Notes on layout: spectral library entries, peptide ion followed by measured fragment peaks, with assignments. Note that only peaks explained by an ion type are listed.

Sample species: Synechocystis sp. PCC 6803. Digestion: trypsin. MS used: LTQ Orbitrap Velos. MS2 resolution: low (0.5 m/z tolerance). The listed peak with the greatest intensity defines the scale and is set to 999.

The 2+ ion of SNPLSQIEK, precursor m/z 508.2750
mz=185.05 int=21 [b2-NH3]
mz=202.04 int=160 [b2]
mz=408.14 int=999 [y7^2]
mz=412.42 int=46 [b4]
mz=499.68 int=192 [parent-H2O^2]
mz=500.33 int=50 [y4-NH3]
mz=604.34 int=118 [y5]
mz=605.42 int=28 [y5 isotope]
mz=814.54 int=717 [y7]
mz=815.50 int=243 [y7 isotope]
mz=852.52 int=22 [b8-NH3]
mz=869.51 int=28 [b8]
Assignment confidence: 0.99

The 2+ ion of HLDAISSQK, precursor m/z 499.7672
mz=147.18 int=14 [y1]
mz=223.19 int=225 [a2]
mz=251.25 int=385 [b2]
mz=437.39 int=74 [b4]
mz=449.47 int=168 [y4]
mz=490.66 int=519 [parent-H2O^2]
mz=550.37 int=121 [b5]
mz=551.34 int=24 [b5 isotope]
mz=562.47 int=53 [y5]
mz=619.48 int=39 [b6-H2O]
mz=633.42 int=188 [y6]
mz=634.46 int=64 [y6 isotope]
mz=637.44 int=53 [b6]
mz=638.33 int=20 [b6 isotope]
mz=706.52 int=53 [b7-H2O]
mz=724.52 int=25 [b7]
mz=730.54 int=22 [y7-H2O]
mz=731.50 int=36 [y7-NH3]
mz=748.46 int=999 [y7]
mz=749.48 int=329 [y7 isotope]
mz=834.45 int=21 [b8-H2O]
mz=835.48 int=46 [b8-NH3]
mz=852.46 int=95 [b8]
mz=853.55 int=67 [b8 isotope]
mz=861.55 int=286 [y8]
mz=862.58 int=127 [y8 isotope]
Assignment confidence: 0.99